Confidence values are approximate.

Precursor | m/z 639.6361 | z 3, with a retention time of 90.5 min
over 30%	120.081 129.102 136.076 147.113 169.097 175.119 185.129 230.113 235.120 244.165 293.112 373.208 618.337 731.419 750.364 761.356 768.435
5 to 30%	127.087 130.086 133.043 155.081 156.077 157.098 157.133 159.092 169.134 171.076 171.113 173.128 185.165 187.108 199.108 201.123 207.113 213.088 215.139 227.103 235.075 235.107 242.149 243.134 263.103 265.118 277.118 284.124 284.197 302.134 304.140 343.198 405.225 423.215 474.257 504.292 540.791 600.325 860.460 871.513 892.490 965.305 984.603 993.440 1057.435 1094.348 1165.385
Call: HPGIVNLEC(+57.02)M(+15.99)FETPEK (99%)
Mods: carbamidomethylation on C9 and oxidation on M10; Chemical formula: C83H129N21O27S2; Calculated monoisotopic mass: 1915.8808 Da; Share of listed intensity explained: 39%; Bonds covered: 10 of 15; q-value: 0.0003; Protein: Serine/threonine-protein kinase D2 (PRKD2, Q9BZL6); Residues: 607-622; Measured neutral mass: 1915.886 Da; Order not fixed by the main ion series: H1-P2, G3-I4, C9-M10, F11-E12, P14-E15
Ions assigned: 147.113 [y1], 373.208 [y3], 187.108 [y3^2+], 474.257 [y4], 750.364 [y6], 1057.435 [y8], 235.120 [b2], 405.225 [b4], 504.292 [b5], 618.337 [b6], 731.419 [b7], 860.460 [b8], 129.102 [y1-H2O], 130.086 [y1-NH3], 993.440 [y8-CH4SO], 600.325 [b6-H2O], 120.081 [imm. F], 133.043 [imm. C(cam)]

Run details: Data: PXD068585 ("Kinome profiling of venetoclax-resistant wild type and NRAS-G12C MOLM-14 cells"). Source species: Homo sapiens. Conditions of this sample: strain: MOLM-14; material: cells; genotype: NRAS G12C; extract: multiplexed kinase inhibitor bead enrichment. Enzyme used for proteolysis: trypsin. Which instrument and fragmentation? Q Exactive HF and HCD.